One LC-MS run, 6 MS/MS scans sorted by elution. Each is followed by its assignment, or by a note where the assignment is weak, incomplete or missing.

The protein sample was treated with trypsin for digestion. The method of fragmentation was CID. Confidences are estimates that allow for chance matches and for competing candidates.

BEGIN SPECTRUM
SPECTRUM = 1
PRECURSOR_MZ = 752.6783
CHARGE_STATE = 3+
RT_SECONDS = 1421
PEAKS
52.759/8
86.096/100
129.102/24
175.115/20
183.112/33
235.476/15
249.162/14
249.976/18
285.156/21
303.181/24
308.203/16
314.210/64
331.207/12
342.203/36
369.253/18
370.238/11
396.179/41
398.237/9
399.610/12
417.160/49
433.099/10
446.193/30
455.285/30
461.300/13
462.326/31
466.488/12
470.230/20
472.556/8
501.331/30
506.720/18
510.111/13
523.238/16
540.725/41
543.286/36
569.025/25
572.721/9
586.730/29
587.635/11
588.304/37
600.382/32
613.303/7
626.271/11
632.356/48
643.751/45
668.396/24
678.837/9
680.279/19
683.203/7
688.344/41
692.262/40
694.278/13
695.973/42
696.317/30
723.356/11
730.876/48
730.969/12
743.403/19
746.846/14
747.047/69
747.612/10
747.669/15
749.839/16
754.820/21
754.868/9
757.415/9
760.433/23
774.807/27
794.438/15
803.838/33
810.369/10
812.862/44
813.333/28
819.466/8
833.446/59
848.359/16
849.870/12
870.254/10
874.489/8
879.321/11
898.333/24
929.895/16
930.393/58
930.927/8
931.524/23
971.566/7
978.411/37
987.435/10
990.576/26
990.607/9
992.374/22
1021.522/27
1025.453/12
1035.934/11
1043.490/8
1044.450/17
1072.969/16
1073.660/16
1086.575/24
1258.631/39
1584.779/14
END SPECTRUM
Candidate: IGNIYAPEDC(+57.02)PDLC(+57.02)VNIVR with a potassium ion in place of a proton (+37.956 Da) (unlocalised) [low]
Fragment matches: 600.38 [y5]; 543.29 [y9++]; 812.86 [y13++]; 848.36 [y14++]; 929.90 [y15++]; 695.97 [y17+++]; 285.16 [b3]; 398.24 [b4]; 370.24 [y3-NH3]; 803.84 [y13-H2O++]; 86.10 [imm. L/I]

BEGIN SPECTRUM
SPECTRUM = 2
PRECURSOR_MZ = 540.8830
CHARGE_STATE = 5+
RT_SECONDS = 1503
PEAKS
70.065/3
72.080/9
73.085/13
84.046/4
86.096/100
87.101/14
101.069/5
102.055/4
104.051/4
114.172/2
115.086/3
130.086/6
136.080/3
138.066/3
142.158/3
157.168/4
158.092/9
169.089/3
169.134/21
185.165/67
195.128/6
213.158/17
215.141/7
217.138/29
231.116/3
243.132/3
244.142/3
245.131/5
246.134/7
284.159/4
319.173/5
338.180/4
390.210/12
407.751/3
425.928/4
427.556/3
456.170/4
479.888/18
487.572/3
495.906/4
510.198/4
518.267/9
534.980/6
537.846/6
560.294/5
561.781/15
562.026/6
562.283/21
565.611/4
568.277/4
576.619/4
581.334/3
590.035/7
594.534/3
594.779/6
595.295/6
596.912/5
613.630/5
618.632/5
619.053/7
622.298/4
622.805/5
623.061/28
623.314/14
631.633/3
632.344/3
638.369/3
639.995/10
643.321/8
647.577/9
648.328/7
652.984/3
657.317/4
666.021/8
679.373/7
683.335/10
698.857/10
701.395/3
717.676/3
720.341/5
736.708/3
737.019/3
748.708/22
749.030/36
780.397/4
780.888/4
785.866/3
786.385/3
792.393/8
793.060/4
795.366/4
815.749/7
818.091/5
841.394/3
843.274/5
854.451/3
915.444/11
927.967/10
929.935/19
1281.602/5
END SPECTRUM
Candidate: IVLMPVHTDADIDKIQLEIQAGSR with a potassium ion in place of a proton (+37.956 Da); the site is not settled [very low]
Fragment matches: 319.17 [y3]; 390.21 [y4]; 518.27 [y5]; 679.37 [y12++]; 683.34 [y18+++]; 748.71 [y20+++]; 792.39 [y21+++]; 213.16 [b2]; 158.09 [y1-NH3]; 244.14 [y2-H2O]; 185.17 [a2]; 338.18 [VHT internal]; 70.07 [imm. P]; 72.08 [imm. V]; 84.05 [imm. E-H2O]; 86.10 [imm. L/I]; 102.06 [imm. E]; 104.05 [imm. M]

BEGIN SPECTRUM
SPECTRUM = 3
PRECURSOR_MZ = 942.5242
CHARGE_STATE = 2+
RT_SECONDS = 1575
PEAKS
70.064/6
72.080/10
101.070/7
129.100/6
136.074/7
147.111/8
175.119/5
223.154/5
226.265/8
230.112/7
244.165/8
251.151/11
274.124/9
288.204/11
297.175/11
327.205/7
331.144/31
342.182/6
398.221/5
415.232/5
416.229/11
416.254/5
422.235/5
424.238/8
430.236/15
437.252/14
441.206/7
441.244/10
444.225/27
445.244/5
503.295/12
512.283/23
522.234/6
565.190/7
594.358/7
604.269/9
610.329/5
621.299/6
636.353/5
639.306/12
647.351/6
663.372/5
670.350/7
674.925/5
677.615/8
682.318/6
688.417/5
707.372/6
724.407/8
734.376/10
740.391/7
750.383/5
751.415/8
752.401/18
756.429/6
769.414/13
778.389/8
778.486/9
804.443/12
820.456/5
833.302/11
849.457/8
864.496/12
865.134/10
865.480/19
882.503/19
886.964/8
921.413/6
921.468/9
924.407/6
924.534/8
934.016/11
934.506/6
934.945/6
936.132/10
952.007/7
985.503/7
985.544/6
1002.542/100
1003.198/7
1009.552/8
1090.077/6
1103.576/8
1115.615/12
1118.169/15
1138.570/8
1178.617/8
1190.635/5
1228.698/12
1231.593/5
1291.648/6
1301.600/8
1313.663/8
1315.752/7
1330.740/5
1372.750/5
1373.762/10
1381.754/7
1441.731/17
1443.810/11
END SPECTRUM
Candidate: VLNNAGSLIPTMAVSQLR [very high]
Fragment matches: 175.12 [y1]; 288.20 [y2]; 416.25 [y3]; 503.30 [y4]; 804.44 [y7]; 1002.54 [y9]; 1115.62 [y10]; 1228.70 [y11]; 1315.75 [y12]; 1372.75 [y13]; 1443.81 [y14]; 327.21 [b3]; 441.24 [b4]; 512.28 [b5]; 769.41 [b8]; 882.50 [b9]; 1381.75 [b14]; 985.50 [y9-NH3]; 639.31 [b7-NH3]; 751.42 [b8-H2O]; 752.40 [b8-NH3]; 864.50 [b9-H2O]; 865.48 [b9-NH3]; 934.02 [precursor-NH3++]; 70.06 [imm. P]; 72.08 [imm. V]; 101.07 [imm. Q]

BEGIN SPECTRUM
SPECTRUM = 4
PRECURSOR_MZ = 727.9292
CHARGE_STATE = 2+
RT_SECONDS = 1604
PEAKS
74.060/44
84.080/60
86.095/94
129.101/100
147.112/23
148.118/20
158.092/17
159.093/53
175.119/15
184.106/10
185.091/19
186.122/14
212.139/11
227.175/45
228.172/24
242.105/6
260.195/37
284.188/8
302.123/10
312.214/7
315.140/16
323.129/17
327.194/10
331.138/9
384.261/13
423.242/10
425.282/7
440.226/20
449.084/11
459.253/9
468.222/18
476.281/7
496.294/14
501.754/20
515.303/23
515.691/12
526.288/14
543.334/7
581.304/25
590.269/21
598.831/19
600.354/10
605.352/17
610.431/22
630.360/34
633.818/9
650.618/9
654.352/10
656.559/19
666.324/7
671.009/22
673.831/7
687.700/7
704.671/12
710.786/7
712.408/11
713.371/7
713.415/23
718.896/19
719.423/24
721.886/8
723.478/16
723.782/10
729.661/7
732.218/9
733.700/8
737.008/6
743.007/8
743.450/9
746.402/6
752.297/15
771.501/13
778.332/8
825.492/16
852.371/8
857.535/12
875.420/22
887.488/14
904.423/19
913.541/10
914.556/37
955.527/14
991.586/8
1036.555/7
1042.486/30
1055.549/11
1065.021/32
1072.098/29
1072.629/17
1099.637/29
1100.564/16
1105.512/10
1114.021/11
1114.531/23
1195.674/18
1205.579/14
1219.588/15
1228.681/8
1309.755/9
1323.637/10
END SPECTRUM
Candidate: KVQWGIIPSWIK [very high]
Fragment matches: 147.11 [y1]; 260.20 [y2]; 630.36 [y5]; 743.45 [y6]; 913.54 [y8]; 1099.64 [y9]; 228.17 [b2]; 712.41 [b6]; 825.49 [b7]; 1195.67 [b10]; 129.10 [y1-H2O]; 515.30 [y4-H2O]; 605.35 [y10-H2O++]; 1309.76 [y11-NH3]; 991.59 [b9-H2O]; 496.29 [b9-H2O++]; 719.42 [precursor-NH3++]; 84.08 [imm. K-NH3]; 86.10 [imm. L/I]; 159.09 [imm. W]

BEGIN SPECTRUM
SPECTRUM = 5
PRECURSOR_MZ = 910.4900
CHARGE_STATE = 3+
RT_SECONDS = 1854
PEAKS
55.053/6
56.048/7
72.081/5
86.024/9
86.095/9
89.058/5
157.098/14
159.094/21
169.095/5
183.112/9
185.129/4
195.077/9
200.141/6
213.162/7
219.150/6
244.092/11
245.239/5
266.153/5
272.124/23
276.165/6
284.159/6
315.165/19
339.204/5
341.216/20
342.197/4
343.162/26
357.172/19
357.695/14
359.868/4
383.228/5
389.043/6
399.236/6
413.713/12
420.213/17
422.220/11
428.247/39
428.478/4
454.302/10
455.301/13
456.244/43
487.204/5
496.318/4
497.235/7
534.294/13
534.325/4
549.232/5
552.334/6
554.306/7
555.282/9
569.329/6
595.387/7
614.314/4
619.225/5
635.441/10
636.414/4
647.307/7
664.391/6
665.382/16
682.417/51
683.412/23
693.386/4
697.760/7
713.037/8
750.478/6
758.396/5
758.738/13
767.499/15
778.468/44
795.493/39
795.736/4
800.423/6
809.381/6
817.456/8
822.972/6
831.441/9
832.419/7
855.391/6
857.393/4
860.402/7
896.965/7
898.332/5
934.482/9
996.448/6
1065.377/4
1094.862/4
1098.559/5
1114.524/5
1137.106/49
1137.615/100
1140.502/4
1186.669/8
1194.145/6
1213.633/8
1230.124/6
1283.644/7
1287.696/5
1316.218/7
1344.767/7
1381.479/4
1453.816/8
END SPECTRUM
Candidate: VGDAIPSVVVFEGDPAN(+0.98)KVNLAELFK [very low]; or VGDAIPSVVVFEGDPANKVN(+0.98)LAELFK [very low]
Localization is not certain.
Fragment matches under the best match: 1344.77 [y12]; 896.97 [y16++]; 1137.62 [y21++]; 1194.15 [y22++]; 157.10 [b2]; 272.12 [b3]; 343.16 [b4]; 456.24 [b5]; 1213.63 [b12]; 817.46 [y7-NH3]; 1283.64 [b25-NH3++]; 315.17 [a4]; 244.09 [GDA internal]; 266.15 [PSV-H2O internal]; 284.16 [PSV internal]; 383.23 [PSVV internal]; 455.30 [KVNL internal]; 72.08 [imm. V]; 86.10 [imm. L/I]

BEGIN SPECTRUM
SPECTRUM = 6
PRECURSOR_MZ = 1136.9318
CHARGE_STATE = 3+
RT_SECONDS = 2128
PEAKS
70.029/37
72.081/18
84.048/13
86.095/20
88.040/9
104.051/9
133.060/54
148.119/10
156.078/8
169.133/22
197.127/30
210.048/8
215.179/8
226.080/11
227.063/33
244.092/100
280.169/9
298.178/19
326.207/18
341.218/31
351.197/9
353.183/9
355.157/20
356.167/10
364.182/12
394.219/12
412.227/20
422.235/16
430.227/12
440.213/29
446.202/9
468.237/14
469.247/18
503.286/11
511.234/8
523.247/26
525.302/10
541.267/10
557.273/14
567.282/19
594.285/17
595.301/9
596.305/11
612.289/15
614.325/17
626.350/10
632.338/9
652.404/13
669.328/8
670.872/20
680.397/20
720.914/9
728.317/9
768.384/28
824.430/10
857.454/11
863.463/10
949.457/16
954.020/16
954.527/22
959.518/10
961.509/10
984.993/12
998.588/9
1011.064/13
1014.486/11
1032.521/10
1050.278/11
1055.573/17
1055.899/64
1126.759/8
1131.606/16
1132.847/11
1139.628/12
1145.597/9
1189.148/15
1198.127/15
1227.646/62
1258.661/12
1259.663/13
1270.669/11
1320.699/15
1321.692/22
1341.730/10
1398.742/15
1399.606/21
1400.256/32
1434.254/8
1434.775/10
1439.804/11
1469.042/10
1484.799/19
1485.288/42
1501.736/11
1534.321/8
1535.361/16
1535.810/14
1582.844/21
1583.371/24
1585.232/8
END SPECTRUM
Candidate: DQPVTAGVTYVEQIPEQIVIPFTDHIAWLK with an M+1 precursor [low]; or DQPVTAGVTYVEQIPEQ(+0.98)IVIPFTDHIAWLK [very low]; or DQPVTAGVTYVEQ(+0.98)IPEQIVIPFTDHIAWLK [very low]
Fragment matches under the best match: 1227.65 [y10]; 614.33 [y10++]; 670.87 [y11++]; 1439.80 [y12]; 954.02 [y16++]; 1320.70 [y22++]; 1398.74 [y24++]; 1434.25 [y25++]; 1484.80 [y26++]; 1534.32 [y27++]; 1582.84 [y28++]; 1055.57 [y28+++]; 244.09 [b2]; 440.21 [b4]; 541.27 [b5]; 612.29 [b6]; 669.33 [b7]; 768.38 [b8]; 1501.74 [b14]; 226.08 [b2-H2O]; 227.06 [b2-NH3]; 523.25 [b5-H2O]; 594.29 [b6-H2O]; 1014.49 [b10-H2O]; 88.04 [a1]; 341.22 [QIV internal]; 355.16 [PEQ internal]; 364.18 [VTY internal]; 525.30 [PVTAGV internal]; 680.40 [PEQIVI internal]; 72.08 [imm. V]; 86.10 [imm. L/I]; 954.53 [y16++ M+1]; 1055.90 [y28+++ M+1]; 1485.29 [y26++ M+1]